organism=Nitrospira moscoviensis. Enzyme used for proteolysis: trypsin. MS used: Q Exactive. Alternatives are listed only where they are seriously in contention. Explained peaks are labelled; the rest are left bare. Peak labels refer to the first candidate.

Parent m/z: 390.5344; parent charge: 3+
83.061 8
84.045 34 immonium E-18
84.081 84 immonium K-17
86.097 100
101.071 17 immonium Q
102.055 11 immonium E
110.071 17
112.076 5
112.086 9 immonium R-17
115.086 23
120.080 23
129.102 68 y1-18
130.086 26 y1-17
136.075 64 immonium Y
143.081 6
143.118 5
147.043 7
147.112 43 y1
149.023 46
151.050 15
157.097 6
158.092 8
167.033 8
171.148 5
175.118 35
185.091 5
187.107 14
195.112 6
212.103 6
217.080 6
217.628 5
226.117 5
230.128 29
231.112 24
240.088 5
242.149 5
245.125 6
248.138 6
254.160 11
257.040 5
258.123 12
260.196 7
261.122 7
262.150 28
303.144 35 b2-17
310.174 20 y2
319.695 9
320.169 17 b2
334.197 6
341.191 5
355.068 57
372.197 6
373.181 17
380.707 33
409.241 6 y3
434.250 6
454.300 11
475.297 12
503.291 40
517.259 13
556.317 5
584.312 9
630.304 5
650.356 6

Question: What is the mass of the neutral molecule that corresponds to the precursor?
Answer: 1168.581 Da. Working: subtract the proton mass 1.00728 from the m/z, then multiply by 3.

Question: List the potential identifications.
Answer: YRPQSEVYK, 0.95

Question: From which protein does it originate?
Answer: DNA 3'-5' helicase (NITMOv2_2264, A0A0K2GCJ6), residues 1088 to 1096.

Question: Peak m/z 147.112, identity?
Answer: The peak at m/z 147.112 is the ion y1, which here means the last residue (K), charge 1+.

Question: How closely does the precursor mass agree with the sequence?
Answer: Referenced to the computed m/z of 390.5365, the error is -5.4 ppm.

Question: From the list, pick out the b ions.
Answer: b2.